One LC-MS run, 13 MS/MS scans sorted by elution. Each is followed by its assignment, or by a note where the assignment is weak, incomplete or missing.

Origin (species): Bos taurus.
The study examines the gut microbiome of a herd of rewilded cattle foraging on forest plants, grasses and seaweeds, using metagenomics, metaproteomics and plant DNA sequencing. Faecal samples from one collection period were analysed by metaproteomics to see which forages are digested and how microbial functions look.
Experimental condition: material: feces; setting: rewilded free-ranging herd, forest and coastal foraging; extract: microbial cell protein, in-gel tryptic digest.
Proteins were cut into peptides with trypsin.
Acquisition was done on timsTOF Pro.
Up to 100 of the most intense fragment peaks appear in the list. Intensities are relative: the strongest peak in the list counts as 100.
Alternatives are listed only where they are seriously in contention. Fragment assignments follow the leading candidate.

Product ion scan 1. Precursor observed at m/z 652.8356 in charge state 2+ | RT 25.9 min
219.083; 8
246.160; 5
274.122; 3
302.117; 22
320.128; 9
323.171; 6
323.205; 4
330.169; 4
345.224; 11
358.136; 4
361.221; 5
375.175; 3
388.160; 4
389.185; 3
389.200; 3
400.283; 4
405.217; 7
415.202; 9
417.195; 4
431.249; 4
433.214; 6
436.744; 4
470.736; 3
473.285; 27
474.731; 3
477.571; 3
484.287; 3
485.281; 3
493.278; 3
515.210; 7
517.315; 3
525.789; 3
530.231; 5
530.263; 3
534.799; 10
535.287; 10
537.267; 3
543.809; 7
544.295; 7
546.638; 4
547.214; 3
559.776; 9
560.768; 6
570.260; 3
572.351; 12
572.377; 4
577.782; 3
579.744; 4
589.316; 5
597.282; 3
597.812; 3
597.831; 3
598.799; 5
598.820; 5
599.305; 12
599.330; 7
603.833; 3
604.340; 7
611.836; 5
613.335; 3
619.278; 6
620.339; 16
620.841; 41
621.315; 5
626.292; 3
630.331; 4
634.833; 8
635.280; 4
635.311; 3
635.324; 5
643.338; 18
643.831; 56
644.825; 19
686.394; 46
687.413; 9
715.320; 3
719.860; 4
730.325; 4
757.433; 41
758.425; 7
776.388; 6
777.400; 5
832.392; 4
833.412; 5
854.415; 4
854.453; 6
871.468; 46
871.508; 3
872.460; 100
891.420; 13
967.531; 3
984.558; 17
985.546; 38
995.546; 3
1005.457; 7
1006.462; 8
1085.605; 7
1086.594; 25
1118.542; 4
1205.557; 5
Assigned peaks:
b2	219.083
y2	246.160
b3-H2O	302.117
b3	320.128
internal TLN(+0.98)	330.169
y3	345.224
a4	405.217
b4-H2O	415.202
b4	433.214
y4	473.285
y9^2	493.278
b5-H2O	530.231
y10-H2O^2	534.799
y10-NH3^2	535.287
y10^2	543.809
y5	572.351
b6	619.278
prec-CH4SO^2	620.841
prec-H2O^2	643.831
y6	686.394
b7-H2O	715.320
y7	757.433
b8	832.392
y8	872.460
y9	985.546
y10	1086.594
Call: M(+15.99)ATLN(+0.98)ANVQVAR (99%)
Stretches of unproven order: M1-A2, A11-R12

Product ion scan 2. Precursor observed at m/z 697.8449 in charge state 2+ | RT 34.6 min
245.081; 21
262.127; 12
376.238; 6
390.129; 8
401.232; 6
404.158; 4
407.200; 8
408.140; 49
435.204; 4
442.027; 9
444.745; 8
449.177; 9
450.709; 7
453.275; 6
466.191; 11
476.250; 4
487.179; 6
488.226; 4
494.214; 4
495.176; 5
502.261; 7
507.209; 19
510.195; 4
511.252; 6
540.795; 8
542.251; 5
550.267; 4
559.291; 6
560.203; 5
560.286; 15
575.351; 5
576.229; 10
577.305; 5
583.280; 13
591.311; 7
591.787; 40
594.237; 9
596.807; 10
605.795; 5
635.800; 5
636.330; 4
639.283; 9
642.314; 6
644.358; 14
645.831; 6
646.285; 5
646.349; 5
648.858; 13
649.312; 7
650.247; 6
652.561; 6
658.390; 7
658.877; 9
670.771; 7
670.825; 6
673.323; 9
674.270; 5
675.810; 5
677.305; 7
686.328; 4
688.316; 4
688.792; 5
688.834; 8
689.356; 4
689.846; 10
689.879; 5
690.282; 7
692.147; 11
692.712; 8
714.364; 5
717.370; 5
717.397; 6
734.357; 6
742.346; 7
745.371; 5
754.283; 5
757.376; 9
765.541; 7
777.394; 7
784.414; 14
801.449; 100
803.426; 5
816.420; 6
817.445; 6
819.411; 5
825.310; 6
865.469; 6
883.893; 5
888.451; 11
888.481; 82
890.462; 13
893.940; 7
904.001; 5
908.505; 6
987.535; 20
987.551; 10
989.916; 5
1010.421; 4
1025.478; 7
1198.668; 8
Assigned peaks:
b2	245.081
b3-H2O	390.129
y7^2	401.232
b3	408.140
y8^2	444.745
b4	507.209
y5	575.351
b5-H2O	576.229
b5	594.237
b6-NH3	674.270
prec-H2O^2	688.834
y7-NH3	784.414
y7	801.449
y8	888.481
y9	987.551
Call: DQ(+0.98)YVSPETVTVR (60%)

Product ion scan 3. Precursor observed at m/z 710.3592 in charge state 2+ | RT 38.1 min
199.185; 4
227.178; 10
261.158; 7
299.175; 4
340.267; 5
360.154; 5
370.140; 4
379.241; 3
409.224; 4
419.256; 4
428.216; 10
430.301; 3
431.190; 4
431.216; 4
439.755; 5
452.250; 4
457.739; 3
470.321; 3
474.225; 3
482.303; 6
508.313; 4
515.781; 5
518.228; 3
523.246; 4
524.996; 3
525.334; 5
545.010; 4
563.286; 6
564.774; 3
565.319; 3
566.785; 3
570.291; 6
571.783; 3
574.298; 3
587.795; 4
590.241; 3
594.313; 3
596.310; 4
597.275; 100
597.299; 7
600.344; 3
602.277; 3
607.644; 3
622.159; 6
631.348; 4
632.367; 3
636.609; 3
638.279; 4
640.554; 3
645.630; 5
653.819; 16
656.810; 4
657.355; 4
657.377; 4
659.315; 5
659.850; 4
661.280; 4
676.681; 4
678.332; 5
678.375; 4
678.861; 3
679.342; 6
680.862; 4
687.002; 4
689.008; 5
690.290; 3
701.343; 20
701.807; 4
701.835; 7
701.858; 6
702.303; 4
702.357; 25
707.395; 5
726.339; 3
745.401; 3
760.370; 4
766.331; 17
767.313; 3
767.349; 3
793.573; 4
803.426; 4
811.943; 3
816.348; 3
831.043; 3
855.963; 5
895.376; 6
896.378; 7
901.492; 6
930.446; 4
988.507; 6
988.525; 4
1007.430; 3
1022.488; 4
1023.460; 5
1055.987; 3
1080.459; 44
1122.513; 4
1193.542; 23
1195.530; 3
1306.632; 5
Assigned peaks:
b2	227.178
y3	261.158
internal LGQE	428.216
b5-NH3	508.313
y5	523.246
b5	525.334
y11^2	597.275
y6	638.279
y12^2	653.819
prec-H2O^2	701.343
prec-NH3^2	701.835
y7	766.331
y8	895.376
y8 13C	896.378
y10	1080.459
y11	1193.542
y12	1306.632
Call: IILGQEQDS(+27.99)FGGK (85%)
Stretches of unproven order: G4-Q5, S9-F10, G11-K13

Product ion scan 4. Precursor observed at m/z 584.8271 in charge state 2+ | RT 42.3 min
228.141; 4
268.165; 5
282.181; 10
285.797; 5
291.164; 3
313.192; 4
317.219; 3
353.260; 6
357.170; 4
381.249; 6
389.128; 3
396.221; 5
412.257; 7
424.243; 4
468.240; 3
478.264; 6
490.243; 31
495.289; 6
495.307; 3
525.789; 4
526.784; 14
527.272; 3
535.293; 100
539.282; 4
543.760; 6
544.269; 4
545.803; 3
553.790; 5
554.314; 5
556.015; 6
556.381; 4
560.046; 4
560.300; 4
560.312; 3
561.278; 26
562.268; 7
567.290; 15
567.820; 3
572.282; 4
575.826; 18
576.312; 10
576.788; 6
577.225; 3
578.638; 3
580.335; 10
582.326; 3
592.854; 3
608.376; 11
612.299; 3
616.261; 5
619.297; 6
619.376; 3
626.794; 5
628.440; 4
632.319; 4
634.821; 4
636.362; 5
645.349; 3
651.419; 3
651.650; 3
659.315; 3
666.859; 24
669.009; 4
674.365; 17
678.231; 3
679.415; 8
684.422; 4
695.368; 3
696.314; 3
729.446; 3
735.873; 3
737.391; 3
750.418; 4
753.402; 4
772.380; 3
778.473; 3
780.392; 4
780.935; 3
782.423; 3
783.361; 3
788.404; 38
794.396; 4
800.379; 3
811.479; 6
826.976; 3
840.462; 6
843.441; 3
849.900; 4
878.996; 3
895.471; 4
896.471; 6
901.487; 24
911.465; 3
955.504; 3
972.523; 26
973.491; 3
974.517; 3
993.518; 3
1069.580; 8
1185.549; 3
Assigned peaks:
b3	268.165
internal PAL	282.181
b4	381.249
internal PALN	396.221
internal ALNL	412.257
b5-NH3	478.264
y3	490.243
b5	495.289
y9-NH3^2	526.784
y9^2	535.293
y4	561.278
prec-H2O^2	575.826
prec-NH3^2	576.312
b6	608.376
a7	651.419
y5	674.365
b7	679.415
y6	788.404
y7	901.487
y8-NH3	955.504
y8	972.523
y9	1069.580
Call: VPALNLAPW(+31.99)R (85%)
Stretches of unproven order: P8-R10

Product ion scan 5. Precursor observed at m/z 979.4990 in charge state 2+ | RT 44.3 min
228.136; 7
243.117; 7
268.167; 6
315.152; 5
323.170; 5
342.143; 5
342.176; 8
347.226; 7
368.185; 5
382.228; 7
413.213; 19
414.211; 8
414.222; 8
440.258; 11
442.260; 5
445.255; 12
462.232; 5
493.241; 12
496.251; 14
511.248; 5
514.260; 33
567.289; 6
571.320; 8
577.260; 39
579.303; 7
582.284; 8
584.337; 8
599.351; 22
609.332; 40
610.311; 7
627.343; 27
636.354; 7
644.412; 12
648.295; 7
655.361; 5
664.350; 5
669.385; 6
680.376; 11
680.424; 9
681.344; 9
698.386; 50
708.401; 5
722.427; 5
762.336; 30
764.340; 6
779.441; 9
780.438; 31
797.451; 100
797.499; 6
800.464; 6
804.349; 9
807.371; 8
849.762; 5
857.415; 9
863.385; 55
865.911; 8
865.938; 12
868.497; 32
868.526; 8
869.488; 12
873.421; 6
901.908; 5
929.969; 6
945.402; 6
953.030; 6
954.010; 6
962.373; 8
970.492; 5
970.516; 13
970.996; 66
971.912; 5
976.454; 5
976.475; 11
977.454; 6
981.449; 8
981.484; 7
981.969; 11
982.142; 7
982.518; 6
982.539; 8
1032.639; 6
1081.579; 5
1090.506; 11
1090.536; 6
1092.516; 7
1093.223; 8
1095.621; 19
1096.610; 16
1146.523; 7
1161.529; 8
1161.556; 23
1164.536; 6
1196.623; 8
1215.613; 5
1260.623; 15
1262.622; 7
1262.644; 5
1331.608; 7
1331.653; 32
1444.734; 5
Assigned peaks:
b2	228.136
b3	342.176
b4	413.213
y4	462.232
b5-H2O	496.251
b5	514.260
y5	577.260
a6	599.351
b6-H2O	609.332
b6-NH3	610.311
b6	627.343
y6	648.295
b7-H2O	680.376
b7-NH3	681.344
b7	698.386
y7	762.336
b8-H2O	779.441
b8-NH3	780.438
b8	797.451
y17-NH3^2	857.415
y8	863.385
y17^2	865.938
b9	868.497
y18^2	929.969
prec-H2O^2	970.492
prec-NH3^2	970.996
y9	976.475
b10	982.539
y10	1090.506
b11	1095.621
y11	1161.556
y12	1260.623
y13	1331.653
y14	1444.734
Call: VQNATLAVANITNADS(+27.99)ATR (55%); alternatively VQNATLAVANITNADSAT(+27.99)R (30%)

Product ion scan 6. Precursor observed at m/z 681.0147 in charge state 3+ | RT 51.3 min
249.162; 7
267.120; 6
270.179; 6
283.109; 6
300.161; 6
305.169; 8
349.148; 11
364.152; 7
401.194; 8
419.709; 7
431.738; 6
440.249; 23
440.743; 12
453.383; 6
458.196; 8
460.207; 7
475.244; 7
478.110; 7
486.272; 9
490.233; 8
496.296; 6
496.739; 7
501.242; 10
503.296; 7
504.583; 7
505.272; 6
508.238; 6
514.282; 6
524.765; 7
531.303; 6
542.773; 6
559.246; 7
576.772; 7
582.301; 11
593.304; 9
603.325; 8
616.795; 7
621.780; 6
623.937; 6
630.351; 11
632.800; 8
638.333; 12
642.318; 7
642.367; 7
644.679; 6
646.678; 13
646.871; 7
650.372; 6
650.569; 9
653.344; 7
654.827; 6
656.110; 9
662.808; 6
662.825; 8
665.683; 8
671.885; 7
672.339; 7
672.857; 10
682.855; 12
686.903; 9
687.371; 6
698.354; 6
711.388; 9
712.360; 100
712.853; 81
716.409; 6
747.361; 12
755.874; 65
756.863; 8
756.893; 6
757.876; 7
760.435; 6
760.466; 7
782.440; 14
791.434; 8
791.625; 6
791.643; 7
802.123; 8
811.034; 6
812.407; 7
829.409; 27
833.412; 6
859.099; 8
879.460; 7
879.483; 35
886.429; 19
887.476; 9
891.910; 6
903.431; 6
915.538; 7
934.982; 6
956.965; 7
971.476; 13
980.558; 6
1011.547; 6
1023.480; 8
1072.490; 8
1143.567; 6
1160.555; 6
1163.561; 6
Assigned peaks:
b3	270.179
y8-NH3^2	431.738
y8^2	440.249
y4	496.296
a5	503.296
y9-NH3^2	505.272
b5	531.303
y12-H2O^2	654.827
b7-NH3	698.354
y6	711.388
y13^2	712.360
y14-NH3^2	747.361
y14^2	755.874
y7	782.440
y15^2	829.409
y8	879.483
y16^2	886.429
y18^2	971.476
Call: VGLNFSPGQS(+27.99)FPASQAHLR (80%)

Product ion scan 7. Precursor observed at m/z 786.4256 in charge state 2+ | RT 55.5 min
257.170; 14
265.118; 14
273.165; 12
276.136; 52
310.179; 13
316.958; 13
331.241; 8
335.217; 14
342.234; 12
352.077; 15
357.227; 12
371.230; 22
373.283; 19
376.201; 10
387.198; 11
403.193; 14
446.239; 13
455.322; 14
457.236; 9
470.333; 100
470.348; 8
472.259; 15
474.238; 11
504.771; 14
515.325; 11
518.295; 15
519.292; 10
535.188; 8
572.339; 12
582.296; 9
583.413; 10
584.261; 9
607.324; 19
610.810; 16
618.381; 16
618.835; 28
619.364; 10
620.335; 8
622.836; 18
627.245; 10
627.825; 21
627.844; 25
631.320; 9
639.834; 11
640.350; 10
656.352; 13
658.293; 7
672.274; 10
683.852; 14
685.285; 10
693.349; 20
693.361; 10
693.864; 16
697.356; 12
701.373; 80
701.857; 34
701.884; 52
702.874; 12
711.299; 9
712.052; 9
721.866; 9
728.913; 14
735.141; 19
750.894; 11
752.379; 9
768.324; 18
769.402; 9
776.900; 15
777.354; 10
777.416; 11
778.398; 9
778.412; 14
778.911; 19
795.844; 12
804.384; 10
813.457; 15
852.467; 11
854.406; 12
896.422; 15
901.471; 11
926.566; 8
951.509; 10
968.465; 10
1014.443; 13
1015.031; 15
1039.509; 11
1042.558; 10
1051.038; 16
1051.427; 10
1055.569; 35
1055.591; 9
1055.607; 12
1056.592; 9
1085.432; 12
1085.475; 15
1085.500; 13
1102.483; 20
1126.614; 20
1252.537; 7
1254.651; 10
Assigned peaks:
y3	373.283
b4	446.239
y4	470.333
y9-H2O^2	519.292
y5	583.413
y11-H2O^2	618.835
y11^2	627.844
b6	631.320
y12^2	701.373
y13^2	750.894
prec-H2O^2	777.416
y7	813.457
y9	1055.569
b10-NH3	1085.500
y10	1126.614
y11	1254.651
Call: AVFQANQDN(+0.98)LPILK (75%); alternatively AVFQANQ(+0.98)DNLPILK (20%)

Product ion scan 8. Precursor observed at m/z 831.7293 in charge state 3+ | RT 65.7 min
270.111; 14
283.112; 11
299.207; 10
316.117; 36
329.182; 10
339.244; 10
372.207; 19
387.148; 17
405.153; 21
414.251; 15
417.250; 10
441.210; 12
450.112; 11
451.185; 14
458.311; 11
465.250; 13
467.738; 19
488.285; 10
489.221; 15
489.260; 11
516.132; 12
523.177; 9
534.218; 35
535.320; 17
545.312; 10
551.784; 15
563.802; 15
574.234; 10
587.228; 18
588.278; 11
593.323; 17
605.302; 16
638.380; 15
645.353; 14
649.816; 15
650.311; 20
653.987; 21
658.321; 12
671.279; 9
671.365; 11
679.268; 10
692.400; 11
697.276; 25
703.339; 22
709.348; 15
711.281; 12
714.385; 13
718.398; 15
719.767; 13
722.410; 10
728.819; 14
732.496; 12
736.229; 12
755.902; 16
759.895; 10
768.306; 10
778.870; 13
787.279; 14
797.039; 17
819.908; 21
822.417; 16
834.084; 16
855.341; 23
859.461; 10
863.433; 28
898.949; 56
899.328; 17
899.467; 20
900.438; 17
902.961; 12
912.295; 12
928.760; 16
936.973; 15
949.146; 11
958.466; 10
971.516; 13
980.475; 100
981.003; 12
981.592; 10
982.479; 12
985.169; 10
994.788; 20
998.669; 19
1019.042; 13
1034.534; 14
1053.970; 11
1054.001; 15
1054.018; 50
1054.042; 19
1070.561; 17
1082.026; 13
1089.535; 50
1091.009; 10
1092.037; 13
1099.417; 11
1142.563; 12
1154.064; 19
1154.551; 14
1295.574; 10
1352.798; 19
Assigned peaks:
y3-H2O	299.207
b3	316.117
b4	387.148
y9-NH3^2	489.260
b5	534.218
b6-H2O	679.268
b6	697.276
b7	768.306
y15^2	819.908
b8	855.341
y16^2	863.433
y17^2	898.949
y18^2	980.475
y19^2	1054.018
y20^2	1089.535
y21^2	1154.064
Call: DAEAFYASEVLSTN(+0.98)FKDSEAAVK (55%)

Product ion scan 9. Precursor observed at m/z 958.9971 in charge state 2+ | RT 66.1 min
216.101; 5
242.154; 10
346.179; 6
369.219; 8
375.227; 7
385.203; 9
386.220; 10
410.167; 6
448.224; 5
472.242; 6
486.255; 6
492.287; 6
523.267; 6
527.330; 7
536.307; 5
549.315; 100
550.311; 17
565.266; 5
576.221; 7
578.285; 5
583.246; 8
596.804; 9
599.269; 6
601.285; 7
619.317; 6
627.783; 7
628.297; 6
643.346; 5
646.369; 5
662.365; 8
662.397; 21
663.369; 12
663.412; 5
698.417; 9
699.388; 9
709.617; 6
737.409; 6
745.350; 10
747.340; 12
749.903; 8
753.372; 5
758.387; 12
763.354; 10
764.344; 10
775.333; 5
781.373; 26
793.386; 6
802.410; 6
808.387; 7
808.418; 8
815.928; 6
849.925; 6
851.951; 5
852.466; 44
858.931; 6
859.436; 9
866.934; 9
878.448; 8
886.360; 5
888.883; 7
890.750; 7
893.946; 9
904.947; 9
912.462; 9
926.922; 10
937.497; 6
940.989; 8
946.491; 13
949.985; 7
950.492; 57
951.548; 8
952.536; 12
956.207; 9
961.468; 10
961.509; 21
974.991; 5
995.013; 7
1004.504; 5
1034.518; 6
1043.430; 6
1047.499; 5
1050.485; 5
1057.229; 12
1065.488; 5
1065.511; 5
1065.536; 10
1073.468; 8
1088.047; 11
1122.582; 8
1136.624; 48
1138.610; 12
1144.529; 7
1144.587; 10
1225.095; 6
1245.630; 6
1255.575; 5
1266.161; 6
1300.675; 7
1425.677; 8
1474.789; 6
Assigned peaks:
b4-H2O	385.203
b5-H2O	486.255
y4	492.287
y5	549.315
b6-NH3	601.285
y6	662.397
a7	753.372
b7-H2O	763.354
b7-NH3	764.344
b7	781.373
y14^2	808.418
y15-H2O^2	849.925
y7	852.466
y15^2	858.931
y15^2 13C	859.436
y16-NH3^2	893.946
prec-H2O^2	949.985
prec-NH3^2	950.492
y8	951.548
b10-H2O	1047.499
b10	1065.511
y10	1136.624
b11	1255.575
b13	1425.677
Call: LSTTTNYGQVW(+3.99)IGGFIR (90%)
Stretches of unproven order: L1-S2, T4-Y7, G8-Q9, G14-R17

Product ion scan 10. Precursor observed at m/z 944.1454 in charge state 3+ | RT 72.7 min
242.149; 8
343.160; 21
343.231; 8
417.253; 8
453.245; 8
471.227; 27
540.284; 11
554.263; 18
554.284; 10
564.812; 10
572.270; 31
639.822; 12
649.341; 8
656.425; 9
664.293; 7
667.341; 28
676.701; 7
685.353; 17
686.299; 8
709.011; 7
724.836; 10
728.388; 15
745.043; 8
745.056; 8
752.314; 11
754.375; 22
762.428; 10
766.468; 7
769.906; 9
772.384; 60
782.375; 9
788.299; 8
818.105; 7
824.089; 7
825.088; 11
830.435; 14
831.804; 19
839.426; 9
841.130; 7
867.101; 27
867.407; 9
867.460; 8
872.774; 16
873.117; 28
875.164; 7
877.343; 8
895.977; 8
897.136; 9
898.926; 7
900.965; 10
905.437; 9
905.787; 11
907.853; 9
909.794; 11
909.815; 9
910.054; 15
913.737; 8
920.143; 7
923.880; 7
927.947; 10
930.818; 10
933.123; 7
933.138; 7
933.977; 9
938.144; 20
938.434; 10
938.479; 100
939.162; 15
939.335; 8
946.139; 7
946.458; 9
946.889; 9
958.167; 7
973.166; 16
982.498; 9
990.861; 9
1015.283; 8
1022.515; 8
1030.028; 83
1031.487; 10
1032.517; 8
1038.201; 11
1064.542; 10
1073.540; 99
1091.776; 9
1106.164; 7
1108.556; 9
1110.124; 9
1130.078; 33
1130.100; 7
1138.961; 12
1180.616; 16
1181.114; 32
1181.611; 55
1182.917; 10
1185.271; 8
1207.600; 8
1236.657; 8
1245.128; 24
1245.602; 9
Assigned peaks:
b3	343.160
b4	471.227
b5-H2O	554.263
y4-H2O	554.284
b5	572.270
b6-H2O	667.341
b6	685.353
b7-H2O	754.375
b7	772.384
b16^2	900.965
prec-H2O^3	938.144
prec-NH3^3	938.479
y16^2	1030.028
y17-H2O^2	1064.542
y17^2	1073.540
b19^2	1130.078
y19^2	1180.616
y19^2 13C	1181.114
y19^2 13C2	1181.611
Call: DVQQTLSPGDELYKIIQQW(+15.99)PHYR (20%); alternatively DVQQTLSP(+15.99)GDELYKIIQQWPHYR (15%)

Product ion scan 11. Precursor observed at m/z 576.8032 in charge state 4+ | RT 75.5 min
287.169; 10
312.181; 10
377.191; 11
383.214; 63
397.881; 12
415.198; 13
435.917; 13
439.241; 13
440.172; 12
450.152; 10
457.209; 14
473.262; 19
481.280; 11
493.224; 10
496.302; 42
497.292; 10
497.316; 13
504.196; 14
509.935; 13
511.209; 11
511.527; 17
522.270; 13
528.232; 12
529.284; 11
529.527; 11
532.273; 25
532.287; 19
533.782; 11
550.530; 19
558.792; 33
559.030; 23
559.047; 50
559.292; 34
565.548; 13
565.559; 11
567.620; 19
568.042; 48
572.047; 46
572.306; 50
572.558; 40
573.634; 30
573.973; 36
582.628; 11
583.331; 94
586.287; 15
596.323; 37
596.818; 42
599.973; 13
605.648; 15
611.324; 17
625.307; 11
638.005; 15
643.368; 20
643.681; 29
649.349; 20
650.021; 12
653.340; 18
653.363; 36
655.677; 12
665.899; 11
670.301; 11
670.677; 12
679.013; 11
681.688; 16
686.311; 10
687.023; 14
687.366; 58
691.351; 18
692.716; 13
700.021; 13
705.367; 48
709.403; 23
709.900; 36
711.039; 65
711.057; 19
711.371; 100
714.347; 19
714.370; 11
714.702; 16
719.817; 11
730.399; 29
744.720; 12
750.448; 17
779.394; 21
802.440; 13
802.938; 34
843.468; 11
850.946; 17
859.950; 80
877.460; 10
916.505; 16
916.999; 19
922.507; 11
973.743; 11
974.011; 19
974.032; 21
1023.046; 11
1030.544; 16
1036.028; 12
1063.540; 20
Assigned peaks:
y2	312.181
y3	383.214
y10^3	397.881
internal LDW	415.198
y7^2	439.241
y12^3	473.262
y4	496.302
y9^2	532.273
y19^4	558.792
y19^4 13C	559.047
prec-H2O^4	572.047
prec-NH3^4	572.306
prec-NH3^4 13C	572.558
y14^3	573.634
y14^3 13C	573.973
y5	583.331
y10^2	596.323
y15^3	611.324
b12^2	649.349
y17^3	687.366
b13-NH3^2	705.367
y12^2	709.403
y12^2 13C	709.900
y18^3	711.039
y18^3 13C	711.371
y6	730.399
y19^3	744.720
y13^2	802.440
y13^2 13C	802.938
y14-H2O^2	850.946
y14^2	859.950
y7	877.460
y15^2	916.505
y15^2 13C	916.999
y17^2	1030.544
y9	1063.540
Call: ATANNLDWLLKGEFFSLAHR selected as M+1 (75%); alternatively ATANN(+0.98)LDWLLKGEFFSLAHR (15%); alternatively ATAN(+0.98)NLDWLLKGEFFSLAHR (5%)

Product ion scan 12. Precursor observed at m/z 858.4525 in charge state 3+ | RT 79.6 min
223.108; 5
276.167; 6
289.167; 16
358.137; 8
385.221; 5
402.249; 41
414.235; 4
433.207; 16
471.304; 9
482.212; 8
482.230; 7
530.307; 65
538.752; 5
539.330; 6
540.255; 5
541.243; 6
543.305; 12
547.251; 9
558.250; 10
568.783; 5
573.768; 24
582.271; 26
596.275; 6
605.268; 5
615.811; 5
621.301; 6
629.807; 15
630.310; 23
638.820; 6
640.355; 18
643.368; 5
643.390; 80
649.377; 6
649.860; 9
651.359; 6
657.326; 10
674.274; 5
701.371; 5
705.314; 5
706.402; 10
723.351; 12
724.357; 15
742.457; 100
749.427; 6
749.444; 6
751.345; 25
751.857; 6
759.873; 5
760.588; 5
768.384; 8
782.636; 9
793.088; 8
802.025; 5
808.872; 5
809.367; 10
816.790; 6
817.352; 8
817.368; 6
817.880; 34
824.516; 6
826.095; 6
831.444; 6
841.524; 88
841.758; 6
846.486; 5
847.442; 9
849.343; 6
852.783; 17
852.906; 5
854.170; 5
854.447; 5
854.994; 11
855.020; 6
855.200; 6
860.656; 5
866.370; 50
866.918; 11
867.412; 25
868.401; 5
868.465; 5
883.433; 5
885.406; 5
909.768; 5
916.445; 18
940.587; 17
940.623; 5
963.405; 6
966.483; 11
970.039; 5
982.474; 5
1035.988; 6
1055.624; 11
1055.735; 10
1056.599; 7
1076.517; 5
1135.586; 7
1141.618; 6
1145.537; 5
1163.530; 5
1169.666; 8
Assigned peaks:
a2	276.167
y2	289.167
internal QND	358.137
y3-NH3	385.221
y3	402.249
b3	433.207
y4	530.307
b4	547.251
y11-H2O^2	640.355
y5	643.390
y11^2	649.377
a6	723.351
y6	742.457
y13^2	749.427
b6	751.345
y7	841.524
b7-NH3	849.343
prec-NH3^3	852.783
b7	866.370
y8	940.587
b8	963.405
y9	1055.624
b9	1076.517
y20^2	1135.586
b10-H2O	1145.537
b10	1163.530
y10	1169.666
Call: (+57.02)-VFENGFDPLSLQNDVVVLQLNR (60%)

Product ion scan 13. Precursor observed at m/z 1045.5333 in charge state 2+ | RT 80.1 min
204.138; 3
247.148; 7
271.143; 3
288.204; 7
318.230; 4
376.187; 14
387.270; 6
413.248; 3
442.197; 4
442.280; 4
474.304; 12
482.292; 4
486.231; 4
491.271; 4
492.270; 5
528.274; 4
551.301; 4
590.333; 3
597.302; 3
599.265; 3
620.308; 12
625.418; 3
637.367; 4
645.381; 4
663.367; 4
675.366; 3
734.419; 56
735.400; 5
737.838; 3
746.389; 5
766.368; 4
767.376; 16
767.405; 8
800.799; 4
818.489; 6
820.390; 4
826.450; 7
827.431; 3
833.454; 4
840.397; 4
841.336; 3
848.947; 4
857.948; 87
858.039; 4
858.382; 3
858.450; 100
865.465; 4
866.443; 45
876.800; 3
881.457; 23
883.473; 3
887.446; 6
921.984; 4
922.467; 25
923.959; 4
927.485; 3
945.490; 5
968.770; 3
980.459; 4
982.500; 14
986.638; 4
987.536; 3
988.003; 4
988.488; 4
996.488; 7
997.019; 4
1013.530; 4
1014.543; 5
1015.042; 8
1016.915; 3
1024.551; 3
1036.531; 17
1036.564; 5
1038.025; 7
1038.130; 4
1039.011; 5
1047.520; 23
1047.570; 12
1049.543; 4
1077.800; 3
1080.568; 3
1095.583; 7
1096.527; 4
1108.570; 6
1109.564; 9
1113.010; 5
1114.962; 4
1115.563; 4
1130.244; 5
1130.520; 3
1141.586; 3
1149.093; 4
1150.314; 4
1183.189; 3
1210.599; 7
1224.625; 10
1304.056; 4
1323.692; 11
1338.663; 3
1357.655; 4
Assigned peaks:
b2	247.148
y2	288.204
b3	376.187
y3	387.270
y4	474.304
b5	620.308
y5	637.367
y6	734.419
b6	767.376
y14-H2O^2	848.947
y14^2	857.948
y14^2 13C	858.450
b7	866.443
y7	881.457
y15^2	922.467
y8	982.500
prec-H2O^2	1036.531
y9	1095.583
b9	1108.570
y10	1224.625
y11	1323.692
Call: VFQ(+0.98)PFFVELTM(+15.99)PYSVIR (99%)
Stretches of unproven order: V1-F2, P4-F5, I16-R17